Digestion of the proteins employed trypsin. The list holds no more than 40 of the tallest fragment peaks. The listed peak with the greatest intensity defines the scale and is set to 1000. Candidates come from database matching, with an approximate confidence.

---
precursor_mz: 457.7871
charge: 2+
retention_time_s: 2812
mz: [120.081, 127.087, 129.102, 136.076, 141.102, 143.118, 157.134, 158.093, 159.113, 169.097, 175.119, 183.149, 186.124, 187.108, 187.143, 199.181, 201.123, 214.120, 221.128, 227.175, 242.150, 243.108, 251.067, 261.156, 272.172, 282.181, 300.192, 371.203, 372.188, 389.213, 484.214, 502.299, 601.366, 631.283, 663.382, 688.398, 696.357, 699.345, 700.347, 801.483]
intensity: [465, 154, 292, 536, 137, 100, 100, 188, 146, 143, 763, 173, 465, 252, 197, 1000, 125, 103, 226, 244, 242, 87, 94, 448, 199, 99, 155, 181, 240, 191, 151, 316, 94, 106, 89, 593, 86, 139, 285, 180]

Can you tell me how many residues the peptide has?
The peptide has 8 residues.

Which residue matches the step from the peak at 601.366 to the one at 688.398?
The residue matching the gap of 87.032 is serine (S), residue mass 87.032.

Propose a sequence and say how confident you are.
ILSVLQNK
Match confidence: high
Also possible: none

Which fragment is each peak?
129.102 [y(1)-H2O] | 199.181 [a(2)] | 227.175 [b(2)] | 261.156 [y(2)] | 282.181 [internal LSV-H2O] | 300.192 [internal LSV] | 371.203 [y(3)-H2O] | 372.188 [y(3)-NH3] | 389.213 [y(3)] | 502.299 [y(4)] | 601.366 [y(5)] | 688.398 [y(6)] | 801.483 [y(7)]

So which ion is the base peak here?
The signal at m/z 199.181 corresponds to a(2), namely the first 2 residues (IL), charge 1+, minus CO.